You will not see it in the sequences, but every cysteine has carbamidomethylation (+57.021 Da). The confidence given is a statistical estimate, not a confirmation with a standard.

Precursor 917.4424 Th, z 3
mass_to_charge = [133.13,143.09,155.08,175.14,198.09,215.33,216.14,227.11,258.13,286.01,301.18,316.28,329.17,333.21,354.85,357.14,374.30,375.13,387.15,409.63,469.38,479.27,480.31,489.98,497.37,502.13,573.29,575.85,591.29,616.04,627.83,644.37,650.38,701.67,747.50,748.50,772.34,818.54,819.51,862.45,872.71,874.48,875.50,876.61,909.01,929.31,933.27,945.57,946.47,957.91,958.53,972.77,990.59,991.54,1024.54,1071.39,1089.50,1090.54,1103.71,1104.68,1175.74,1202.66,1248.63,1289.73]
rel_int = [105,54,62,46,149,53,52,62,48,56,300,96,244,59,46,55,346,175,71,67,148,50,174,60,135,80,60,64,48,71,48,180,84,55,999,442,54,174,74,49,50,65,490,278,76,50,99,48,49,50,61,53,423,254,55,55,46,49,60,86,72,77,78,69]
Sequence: ASGLPAFADDSGLCVDALDGAPGLFSAR 99%
Calculated mass: 2749.3017 Da; Precursor error: +1.3 ppm; Backbone bonds with an ion: 16 of 27
Peaks accounted for: 175.14 y1, 333.21 y3, 480.31 y4, 650.38 y6, 747.50 y7, 374.30 y7(2+), 818.54 y8, 875.50 y9, 990.59 y10, 1103.71 y11, 1289.73 y13, 329.17 b4, 497.37 b6, 644.37 b7, 945.57 b10, 1089.50 b12, 1202.66 b13, 316.28 y3-NH3, 198.09 b3-H2O, 479.27 b6-H2O, 301.18 a4, 469.38 a6, 748.50 y7 isotope, 819.51 y8 isotope, 876.61 y9 isotope, 991.54 y10 isotope

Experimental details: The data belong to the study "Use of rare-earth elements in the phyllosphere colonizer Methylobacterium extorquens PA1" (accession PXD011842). The sample originates from Methylorubrum extorquens PA1. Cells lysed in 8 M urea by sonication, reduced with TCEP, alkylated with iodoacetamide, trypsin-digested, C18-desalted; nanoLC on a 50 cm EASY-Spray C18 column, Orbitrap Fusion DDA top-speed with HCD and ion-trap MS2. Recorded for this sample: strain: PA1; material: bacterial cells. The protein sample was treated with trypsin for digestion. Acquisition: HCD on Orbitrap Fusion. MS2 resolution: low (0.5 m/z tolerance).